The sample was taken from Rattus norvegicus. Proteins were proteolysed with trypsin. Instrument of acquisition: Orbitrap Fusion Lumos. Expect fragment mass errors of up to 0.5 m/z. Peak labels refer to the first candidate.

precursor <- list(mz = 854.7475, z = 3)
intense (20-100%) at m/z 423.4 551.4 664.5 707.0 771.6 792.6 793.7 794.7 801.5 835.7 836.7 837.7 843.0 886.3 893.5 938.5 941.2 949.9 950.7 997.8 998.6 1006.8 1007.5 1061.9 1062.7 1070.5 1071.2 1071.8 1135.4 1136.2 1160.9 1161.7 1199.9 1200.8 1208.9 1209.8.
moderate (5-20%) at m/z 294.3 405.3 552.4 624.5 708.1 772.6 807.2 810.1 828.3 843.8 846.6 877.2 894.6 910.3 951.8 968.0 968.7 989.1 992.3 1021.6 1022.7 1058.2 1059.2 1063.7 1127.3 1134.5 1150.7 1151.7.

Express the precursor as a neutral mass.
The neutral mass is 2561.221 Da, from (m/z − 1.00728) × 3.

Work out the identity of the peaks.
m/z 294.3: y2
m/z 423.4: y3
m/z 551.4: y4
m/z 664.5: y5
m/z 792.6: y6
m/z 893.5: y7
m/z 1021.6: y8
m/z 1150.7: y9
m/z 938.5: y15^2
m/z 801.5: b8
m/z 1134.5: b11
m/z 707.0: b13^2
m/z 771.6: b14^2
m/z 835.7: b15^2
m/z 886.3: b16^2
m/z 949.9: b17^2
m/z 1006.8: b18^2
m/z 1070.5: b19^2
m/z 1135.4: b20^2
m/z 1208.9: b21^2
m/z 405.3: y3-H2O
m/z 624.5: b12-H2O^2
m/z 941.2: b17-H2O^2
m/z 997.8: b18-H2O^2
m/z 552.4: y4 M+1
m/z 894.6: y7 M+1
m/z 1022.7: y8 M+1

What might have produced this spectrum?
1) RLEGGSSNVFSMFEQTQIQEFK, near certain, 99%

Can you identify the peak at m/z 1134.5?
Peak m/z 1134.5 -> b11: the first 11 residues (RLEGGSSNVFS), charge 1+.

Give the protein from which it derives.
Myosin regulatory light chain 2, ventricular/cardiac muscle isoform (Myl2, P08733), residues 9 to 30; number of other genes with the same peptide: 1.